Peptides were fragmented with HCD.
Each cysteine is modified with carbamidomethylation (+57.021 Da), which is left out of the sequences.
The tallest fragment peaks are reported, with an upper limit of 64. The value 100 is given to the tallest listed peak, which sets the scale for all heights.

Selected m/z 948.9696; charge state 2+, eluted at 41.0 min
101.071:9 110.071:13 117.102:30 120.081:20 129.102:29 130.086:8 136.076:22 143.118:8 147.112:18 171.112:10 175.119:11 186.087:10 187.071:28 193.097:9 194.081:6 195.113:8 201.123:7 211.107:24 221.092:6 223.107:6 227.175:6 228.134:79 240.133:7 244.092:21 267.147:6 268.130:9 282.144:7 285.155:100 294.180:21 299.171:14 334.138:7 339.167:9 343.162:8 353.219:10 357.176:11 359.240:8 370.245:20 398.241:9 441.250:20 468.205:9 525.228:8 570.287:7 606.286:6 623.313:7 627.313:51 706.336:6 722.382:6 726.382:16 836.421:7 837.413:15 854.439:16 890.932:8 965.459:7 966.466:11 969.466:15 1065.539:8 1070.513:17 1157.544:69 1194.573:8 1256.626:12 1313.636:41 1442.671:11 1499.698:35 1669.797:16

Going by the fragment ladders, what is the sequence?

With m/z 948.9696 and charge 2+, the precursor has a neutral mass of 1895.925 Da.

With water plus a proton (19.018) as the starting point, the y ladder from the C-terminus reads:
y1 147.112: +128.094 = K
y2 294.180: +147.068 = F
y3 441.250: +147.070 = F
y4 570.287: +129.037 = E
y5 627.313: +57.026 = G
y6 726.382: +99.069 = V
y7 854.439: +128.057 = Q
y8 969.466: +115.027 = D
y9 1070.513: +101.047 = T
y10 1157.544: +87.031 = S
y(n) 1313.636: +156.092 = a gap that fits R, or G + V (order open)
y(n) 1442.671: +129.035 = E
y(n) 1499.698: +57.027 = G
y(n) 1669.797: +170.099 = a gap that fits A + V, or G + L/I (order open)
What is left from the last y ion to MH+: 227.13 = a gap that fits A + R, or L/I + N, or Q + V (order open)

b ladder from the N-terminus, baseline proton = 1.007:
b2 228.134: +227.127 = a gap that fits A + R, or L/I + N, or Q + V (order open)
b3 285.155: +57.021 = G
b4 398.241: +113.086 = L/I

Putting the steps together: [227.127]GLGE[156.092]STDQVGEFFK. This is not a full sequence. Any L could be I.

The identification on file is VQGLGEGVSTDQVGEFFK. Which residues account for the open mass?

VQ weighs 227.127, for the gap of 227.127.
GV weighs 156.090, for the gap of 156.092.
Whole peptide: calculated 1895.927 Da, measured 1895.925.

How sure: secure
Explained peaks: 285.155 is b3, 228.134 is b2, 1157.544 is y10, 627.313 is y5, 1313.636 is y12, 1499.698 is y14, 129.102 is y1-H2O, 187.071 is int(GE), 211.107 is b2-NH3, 244.092 is int(DQ), 294.180 is y2, 441.250 is y3, 120.081 is immonium F, 370.245 is a4, 147.112 is y1, 1070.513 is y9, 726.382 is y6, 854.439 is y7, 1669.797 is y16, 969.466 is y8, 837.413 is y7-NH3, 299.171 is int(QGL), 1442.671 is y13, 357.176 is int(GLGE), 186.087 is int(QG), 171.112 is int(GL), 398.241 is b4, 101.071 is immonium Q, 268.130 is b3-NH3, 130.086 is y1-NH3, 143.118 is int(GL-CO), 343.162 is int(DQV), 570.287 is y4, 623.313 is b7-H2O, 836.421 is y7-H2O, 334.138 is int(GEF), 267.147 is b3-H2O, 722.382 is b8-H2O